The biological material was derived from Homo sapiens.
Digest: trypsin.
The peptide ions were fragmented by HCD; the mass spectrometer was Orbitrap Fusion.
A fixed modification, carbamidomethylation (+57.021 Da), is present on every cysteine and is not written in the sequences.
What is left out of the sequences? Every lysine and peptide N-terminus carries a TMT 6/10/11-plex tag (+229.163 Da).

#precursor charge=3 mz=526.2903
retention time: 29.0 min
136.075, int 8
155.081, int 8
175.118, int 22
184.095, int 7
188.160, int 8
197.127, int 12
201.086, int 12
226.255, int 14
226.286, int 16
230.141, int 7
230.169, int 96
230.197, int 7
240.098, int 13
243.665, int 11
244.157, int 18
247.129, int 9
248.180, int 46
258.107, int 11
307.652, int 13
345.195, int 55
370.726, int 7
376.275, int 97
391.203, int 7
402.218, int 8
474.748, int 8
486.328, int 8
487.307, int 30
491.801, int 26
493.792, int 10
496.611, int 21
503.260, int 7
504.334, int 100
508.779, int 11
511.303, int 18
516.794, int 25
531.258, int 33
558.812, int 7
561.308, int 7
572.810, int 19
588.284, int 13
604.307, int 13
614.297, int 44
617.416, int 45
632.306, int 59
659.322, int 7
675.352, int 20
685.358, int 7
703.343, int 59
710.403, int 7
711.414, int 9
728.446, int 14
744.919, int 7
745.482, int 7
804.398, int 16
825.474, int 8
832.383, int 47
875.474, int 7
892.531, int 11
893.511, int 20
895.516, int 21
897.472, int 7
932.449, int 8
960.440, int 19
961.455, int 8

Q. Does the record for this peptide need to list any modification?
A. Yes, report deamidation on N1.

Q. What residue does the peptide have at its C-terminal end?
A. Lysine, written K.

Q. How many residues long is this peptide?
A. The peptide has 10 residues.

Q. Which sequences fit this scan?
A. N(deam)GETAEQLQK 99%

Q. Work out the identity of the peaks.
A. internal-AE at 201.086, cleaved tag at 230.169, internal-EQ-H2O at 240.098, y2-NH3^2+ at 244.157, internal-EQ at 258.107, b1 at 345.195, y1 at 376.275, b2 at 402.218, y2-NH3 at 487.307, a3 at 503.260, y2 at 504.334, b3 at 531.258, a4 at 604.307, b4-H2O at 614.297, y3 at 617.416, b4 at 632.306, a5 at 675.352, b5 at 703.343, y4-NH3 at 728.446, y4 at 745.482, b6 at 832.383, a7 at 932.449, b7 at 960.440

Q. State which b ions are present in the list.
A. b1, b2, b3, b4, b5, b6 and b7.

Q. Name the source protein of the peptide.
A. Protein mono-ADP-ribosyltransferase PARP4 (PARP4, Q9UKK3), residues 310 to 319.